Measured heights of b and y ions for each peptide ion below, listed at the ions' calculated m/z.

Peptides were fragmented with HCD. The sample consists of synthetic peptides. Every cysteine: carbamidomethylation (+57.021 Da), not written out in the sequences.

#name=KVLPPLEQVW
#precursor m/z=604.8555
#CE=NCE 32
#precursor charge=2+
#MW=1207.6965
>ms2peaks
205.097 [89] <y1>
228.171 [3] <b2>
268.184 [4] <b5 2+>
304.166 [27] <y2>
324.726 [1] <b6 2+>
341.255 [76] <b3>
389.247 [5] <b7 2+>
438.307 [11] <b4>
453.276 [8] <b8 2+>
502.811 [4] <b9 2+>
535.360 [5] <b5>
561.267 [2] <y4>
648.444 [27] <b6>
674.351 [2] <y5>
771.404 [7] <y6>
777.487 [33] <b7>
868.456 [100] <y7>
905.545 [69] <b8>
981.540 [1] <y8>
1004.614 [43] <b9>

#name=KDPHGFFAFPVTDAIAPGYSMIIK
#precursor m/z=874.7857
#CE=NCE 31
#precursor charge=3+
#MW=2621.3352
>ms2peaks
147.113 [5] <y1>
244.129 [7] <b2>
260.197 [3] <y2>
373.281 [4] <y3>
450.722 [4] <b8 2+>
454.749 [27] <y8 2+>
478.241 [3] <b4>
490.268 [4] <y9 2+>
504.321 [2] <y4>
524.256 [11] <b9 2+>
572.782 [18] <b10 2+>
591.353 [5] <y5>
622.317 [17] <b11 2+>
672.840 [6] <b12 2+>
682.331 [5] <b6>
730.354 [29] <b13 2+>
754.417 [3] <y6>
765.872 [45] <b14 2+>
811.438 [10] <y7>
822.414 [16] <b15 2+>
829.399 [4] <b7>
857.933 [13] <b16 2+>
900.436 [7] <b8>
908.491 [100] <y8>
979.528 [51] <y9>
1047.505 [37] <b9>
1092.612 [18] <y10>
1163.649 [6] <y11>
1243.626 [7] <b11>
1278.676 [7] <y12>
1379.724 [9] <y13>
1530.738 [6] <b14>

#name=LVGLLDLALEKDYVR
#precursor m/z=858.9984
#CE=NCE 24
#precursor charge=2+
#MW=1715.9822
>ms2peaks
175.119 [12] <y1>
213.160 [10] <b2>
270.181 [20] <b3>
383.265 [21] <b4>
437.251 [35] <y3>
496.349 [12] <b5>
552.278 [13] <y4>
611.327 [7] <y10 2+>
611.376 [24] <b6>
667.869 [19] <y11 2+>
680.373 [27] <y5>
724.411 [10] <y12 2+>
724.460 [5] <b7>
752.922 [100] <y13 2+>
795.497 [15] <b8>
802.456 [10] <y14 2+>
809.415 [22] <y6>
908.582 [4] <b9>
922.499 [36] <y7>
993.536 [52] <y8>
1037.624 [6] <b10>
1106.620 [32] <y9>
1165.719 [5] <b11>
1221.647 [54] <y10>
1280.746 [19] <b12>
1334.731 [30] <y11>
1504.837 [16] <y13>
1542.878 [7] <b14>

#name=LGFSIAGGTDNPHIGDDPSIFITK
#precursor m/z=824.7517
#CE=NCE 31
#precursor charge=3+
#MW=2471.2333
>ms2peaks
147.113 [42] <y1>
171.113 [68] <b2>
248.160 [49] <y2>
318.181 [23] <b3>
361.245 [11] <y3>
405.213 [35] <b4>
508.313 [24] <y4>
518.297 [17] <b5>
589.334 [11] <b6>
671.854 [18] <y12 2+>
720.380 [49] <y13 2+>
805.482 [50] <y7>
913.950 [15] <y17 2+>
942.460 [62] <y18 2+>
977.979 [100] <y19 2+>
1034.521 [23] <y20 2+>
1035.536 [14] <y9>
1078.037 [22] <y21 2+>
1092.557 [36] <y10>